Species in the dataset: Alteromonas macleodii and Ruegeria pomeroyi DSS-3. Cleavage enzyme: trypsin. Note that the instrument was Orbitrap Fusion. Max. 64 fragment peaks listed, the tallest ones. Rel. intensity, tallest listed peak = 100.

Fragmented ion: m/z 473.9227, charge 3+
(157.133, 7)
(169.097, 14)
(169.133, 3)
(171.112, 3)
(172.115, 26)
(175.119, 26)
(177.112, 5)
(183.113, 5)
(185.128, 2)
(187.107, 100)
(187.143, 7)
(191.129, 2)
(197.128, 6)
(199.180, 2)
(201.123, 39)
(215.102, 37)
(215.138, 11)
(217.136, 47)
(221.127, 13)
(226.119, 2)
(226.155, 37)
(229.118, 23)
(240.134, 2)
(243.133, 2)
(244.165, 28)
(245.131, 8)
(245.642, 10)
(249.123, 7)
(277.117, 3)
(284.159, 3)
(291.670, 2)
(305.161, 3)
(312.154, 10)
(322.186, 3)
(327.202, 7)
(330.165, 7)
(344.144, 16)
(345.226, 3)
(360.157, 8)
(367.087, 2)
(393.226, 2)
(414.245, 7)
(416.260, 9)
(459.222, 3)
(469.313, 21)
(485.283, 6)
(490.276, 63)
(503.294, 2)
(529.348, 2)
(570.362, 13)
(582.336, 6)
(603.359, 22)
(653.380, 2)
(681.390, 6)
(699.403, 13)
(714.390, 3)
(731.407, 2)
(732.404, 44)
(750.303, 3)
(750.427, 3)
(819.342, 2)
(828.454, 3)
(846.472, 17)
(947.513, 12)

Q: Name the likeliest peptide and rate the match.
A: MLDLTFETPKPK (confident)

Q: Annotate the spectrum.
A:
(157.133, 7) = ?
(169.097, 14) = ?
(169.133, 3) = ?
(171.112, 3) = ?
(172.115, 26) = ?
(175.119, 26) = ?
(177.112, 5) = ?
(183.113, 5) = ?
(185.128, 2) = ?
(187.107, 100) = ?
(187.143, 7) = ?
(191.129, 2) = ?
(197.128, 6) = ?
(199.180, 2) = ?
(201.123, 39) = ?
(215.102, 37) = ?
(215.138, 11) = ?
(217.136, 47) = a(2)
(221.127, 13) = ?
(226.119, 2) = ?
(226.155, 37) = y(2)-H2O
(229.118, 23) = ?
(240.134, 2) = ?
(243.133, 2) = ?
(244.165, 28) = y(2)
(245.131, 8) = b(2)
(245.642, 10) = ?
(249.123, 7) = ?
(277.117, 3) = ?
(284.159, 3) = ?
(291.670, 2) = ?
(305.161, 3) = ?
(312.154, 10) = int DLT-H2O
(322.186, 3) = ?
(327.202, 7) = int TPK
(330.165, 7) = int DLT
(344.144, 16) = ?
(345.226, 3) = ?
(360.157, 8) = b(3)
(367.087, 2) = ?
(393.226, 2) = ?
(414.245, 7) = ?
(416.260, 9) = ?
(459.222, 3) = ?
(469.313, 21) = y(4)
(485.283, 6) = ?
(490.276, 63) = ?
(503.294, 2) = ?
(529.348, 2) = ?
(570.362, 13) = y(5)
(582.336, 6) = ?
(603.359, 22) = ?
(653.380, 2) = ?
(681.390, 6) = y(6)-H2O
(699.403, 13) = y(6)
(714.390, 3) = ?
(731.407, 2) = ?
(732.404, 44) = ?
(750.303, 3) = ?
(750.427, 3) = ?
(819.342, 2) = ?
(828.454, 3) = y(7)-H2O
(846.472, 17) = y(7)
(947.513, 12) = y(8)
Probably co-isolated: DVELPAFR, charge 2, m/z 473.75; its peaks: 175.119 [y(1)], 215.102 [b(2)], 322.186 [y(2)], 344.144 [b(3)], 393.226 [y(3)], 490.276 [y(4)], 603.359 [y(5)], 732.404 [y(6)]